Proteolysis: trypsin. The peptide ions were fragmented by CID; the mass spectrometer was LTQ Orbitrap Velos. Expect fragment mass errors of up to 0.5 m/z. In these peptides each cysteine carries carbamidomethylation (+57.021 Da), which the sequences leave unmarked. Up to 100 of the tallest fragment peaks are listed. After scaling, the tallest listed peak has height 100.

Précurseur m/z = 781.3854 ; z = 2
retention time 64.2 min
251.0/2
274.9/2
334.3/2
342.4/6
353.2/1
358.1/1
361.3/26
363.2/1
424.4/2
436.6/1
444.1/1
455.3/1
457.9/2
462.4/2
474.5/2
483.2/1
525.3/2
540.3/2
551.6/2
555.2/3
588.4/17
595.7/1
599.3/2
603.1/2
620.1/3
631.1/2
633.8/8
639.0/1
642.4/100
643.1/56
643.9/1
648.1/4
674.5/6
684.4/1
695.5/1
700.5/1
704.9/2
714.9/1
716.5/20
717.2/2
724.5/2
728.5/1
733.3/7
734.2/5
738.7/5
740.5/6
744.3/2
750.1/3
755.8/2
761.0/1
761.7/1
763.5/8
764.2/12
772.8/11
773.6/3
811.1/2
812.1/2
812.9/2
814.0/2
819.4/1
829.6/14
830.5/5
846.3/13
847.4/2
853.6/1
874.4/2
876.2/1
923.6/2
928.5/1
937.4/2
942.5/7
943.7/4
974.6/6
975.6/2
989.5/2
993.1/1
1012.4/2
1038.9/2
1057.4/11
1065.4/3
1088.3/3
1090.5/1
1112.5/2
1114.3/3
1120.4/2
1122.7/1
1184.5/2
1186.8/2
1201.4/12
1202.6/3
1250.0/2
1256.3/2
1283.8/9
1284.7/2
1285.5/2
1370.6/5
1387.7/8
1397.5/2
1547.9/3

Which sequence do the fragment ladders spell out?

Charge 2+ and m/z 781.3854 put the neutral mass of the precursor at 1560.756 Da.

y ladder (C-terminus first), start = water + proton (19.018):
y2 361.3: +342.3 = a gap, perhaps R + W
y3 474.5: +113.2 = L/I
y4 588.4: +113.9 = N
y5 716.5: +128.1 = K/Q
y6 829.6: +113.1 = L/I
y7 942.5: +112.9 = L/I
y8 1057.4: +114.9 = D
y9 1186.8: +129.4 = E
y10 1283.8: +97.0 = P
Last y ion to whole peptide (MH+): 278.0 = a gap, perhaps D + Y, or F + M, or M + M(+15.99)

Starting from a proton (1.007), the b series reads from the N-terminus:
b? 733.3: +732.3 = unidentified residues
b? 846.3: +113.0 = L/I
b? 974.6: +128.3 = K/Q
b? 1201.4: +226.8 = a gap, perhaps A + R, or K/Q + V, or L/I + N
b? 1387.7: +186.3 = W
From the final b ion to the full peptide (MH+, water subtracted): 156.1 = R

Partial sequence: <278.0>PEDLL(K/Q)NLWR. Any L could be I.

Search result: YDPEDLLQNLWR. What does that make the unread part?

Gap 278.0 -> YD (278.090)
Peptide mass: 1560.757 Da (calculated).

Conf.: almost certain, 99%
Fragment annotation:
mz,ion
642.4,y10++
361.3,y2+
716.5,y5+
588.4,y4+
829.6,y6+
846.3,b7+
1201.4,b10+
772.8,precursor-H2O++
1057.4,y8+
1283.8,y10+
1387.7,b11+
733.3,b6+
942.5,y7+
974.6,b8+
830.5,y6+ isotope
1370.6,b11-NH3+
734.2,b6+ isotope
943.7,y7+ isotope
1184.5,b10-NH3+
1284.7,y10+ isotope
1186.8,y9+
474.5,y3+
847.4,b7+ isotope
975.6,b8+ isotope